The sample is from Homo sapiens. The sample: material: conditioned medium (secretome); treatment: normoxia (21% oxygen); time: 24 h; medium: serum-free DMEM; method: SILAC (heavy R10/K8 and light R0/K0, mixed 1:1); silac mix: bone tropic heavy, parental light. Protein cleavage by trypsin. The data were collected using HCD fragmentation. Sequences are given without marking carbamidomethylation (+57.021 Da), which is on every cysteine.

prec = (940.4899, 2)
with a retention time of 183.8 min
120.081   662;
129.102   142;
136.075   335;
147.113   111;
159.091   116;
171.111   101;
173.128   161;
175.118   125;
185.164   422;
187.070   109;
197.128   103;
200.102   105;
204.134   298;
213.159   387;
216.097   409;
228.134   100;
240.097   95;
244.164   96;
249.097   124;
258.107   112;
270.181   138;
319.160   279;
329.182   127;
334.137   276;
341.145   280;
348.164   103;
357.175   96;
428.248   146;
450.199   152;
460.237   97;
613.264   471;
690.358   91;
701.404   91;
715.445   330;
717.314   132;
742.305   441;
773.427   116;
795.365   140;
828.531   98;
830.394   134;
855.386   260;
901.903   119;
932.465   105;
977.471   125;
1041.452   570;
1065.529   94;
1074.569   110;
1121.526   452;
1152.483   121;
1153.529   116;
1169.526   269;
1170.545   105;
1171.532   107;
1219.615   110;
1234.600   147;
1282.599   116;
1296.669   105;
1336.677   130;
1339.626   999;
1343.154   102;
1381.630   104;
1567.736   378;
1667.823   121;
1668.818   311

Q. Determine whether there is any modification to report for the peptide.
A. The answer is no.

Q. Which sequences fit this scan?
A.
  IVTNLGLQWLEYMDGK	fairly high, 90%

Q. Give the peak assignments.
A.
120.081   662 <n/a>;
129.102   142 <y_1-H2O>;
136.075   335 <immonium Y>;
147.113   111 <y_1>;
159.091   116 <immonium W>;
171.111   101 <internal-LG>;
173.128   161 <n/a>;
175.118   125 <n/a>;
185.164   422 <a_2>;
187.070   109 <n/a>;
197.128   103 <n/a>;
200.102   105 <n/a>;
204.134   298 <y_2>;
213.159   387 <b_2>;
216.097   409 <internal-TN>;
228.134   100 <internal-NL>;
240.097   95 <n/a>;
244.164   96 <n/a>;
249.097   124 <n/a>;
258.107   112 <n/a>;
270.181   138 <n/a>;
319.160   279 <y_3>;
329.182   127 <internal-TNL>;
334.137   276 <n/a>;
341.145   280 <n/a>;
348.164   103 <n/a>;
357.175   96 <n/a>;
428.248   146 <b_4>;
450.199   152 <y_4>;
460.237   97 <n/a>;
613.264   471 <y_5>;
690.358   91 <n/a>;
701.404   91 <n/a>;
715.445   330 <n/a>;
717.314   132 <n/a>;
742.305   441 <y_6>;
773.427   116 <n/a>;
795.365   140 <n/a>;
828.531   98 <n/a>;
830.394   134 <n/a>;
855.386   260 <y_7>;
901.903   119 <n/a>;
932.465   105 <n/a>;
977.471   125 <n/a>;
1041.452   570 <y_8>;
1065.529   94 <n/a>;
1074.569   110 <n/a>;
1121.526   452 <n/a>;
1152.483   121 <y_9-NH3>;
1153.529   116 <n/a>;
1169.526   269 <y_9>;
1170.545   105 <n/a>;
1171.532   107 <n/a>;
1219.615   110 <n/a>;
1234.600   147 <n/a>;
1282.599   116 <y_10>;
1296.669   105 <n/a>;
1336.677   130 <n/a>;
1339.626   999 <y_11>;
1343.154   102 <n/a>;
1381.630   104 <n/a>;
1567.736   378 <n/a>;
1667.823   121 <n/a>;
1668.818   311 <n/a>